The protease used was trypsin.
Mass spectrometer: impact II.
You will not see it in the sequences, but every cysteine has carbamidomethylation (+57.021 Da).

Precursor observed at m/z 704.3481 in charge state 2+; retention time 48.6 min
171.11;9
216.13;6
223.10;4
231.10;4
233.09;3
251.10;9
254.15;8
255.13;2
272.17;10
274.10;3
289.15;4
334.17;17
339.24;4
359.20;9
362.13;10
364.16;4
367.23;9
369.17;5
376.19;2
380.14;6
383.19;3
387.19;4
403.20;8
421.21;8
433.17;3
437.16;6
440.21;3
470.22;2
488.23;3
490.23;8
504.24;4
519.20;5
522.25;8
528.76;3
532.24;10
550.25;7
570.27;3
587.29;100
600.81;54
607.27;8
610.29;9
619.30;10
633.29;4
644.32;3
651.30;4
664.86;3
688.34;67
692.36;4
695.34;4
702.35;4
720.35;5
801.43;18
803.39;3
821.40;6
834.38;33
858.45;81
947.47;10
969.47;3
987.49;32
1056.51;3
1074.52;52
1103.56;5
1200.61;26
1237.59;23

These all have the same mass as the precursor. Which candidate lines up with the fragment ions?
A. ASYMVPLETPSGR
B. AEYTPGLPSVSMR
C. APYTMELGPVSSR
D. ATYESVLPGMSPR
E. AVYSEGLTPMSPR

E, AVYSEGLTPMSPR. The counts of b and y ions that match are 0 for A, 0 for B, 0 for C, 4 for D and 15 for E.

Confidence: 99%
Peaks accounted for: 274.10 int SEG, 334.17 b3, 359.20 y3, 362.13 int YSE-H2O, 380.14 int YSE, 387.19 int SEGL, 403.20 b4-H2O, 421.21 b4, 437.16 int YSEG, 522.25 a5, 528.76 y10-H2O^2, 532.24 b5-H2O, 550.25 b5, 570.27 y5-NH3, 587.29 y5, 607.27 b6, 610.29 y11-H2O^2, 619.30 y11^2, 688.34 y6, 692.36 a7, 695.34 p-H2O^2, 702.35 b7-H2O, 720.35 b7, 801.43 y7, 803.39 b8-H2O, 821.40 b8, 858.45 y8, 969.47 y9-H2O, 987.49 y9, 1056.51 y10-H2O, 1074.52 y10, 1237.59 y11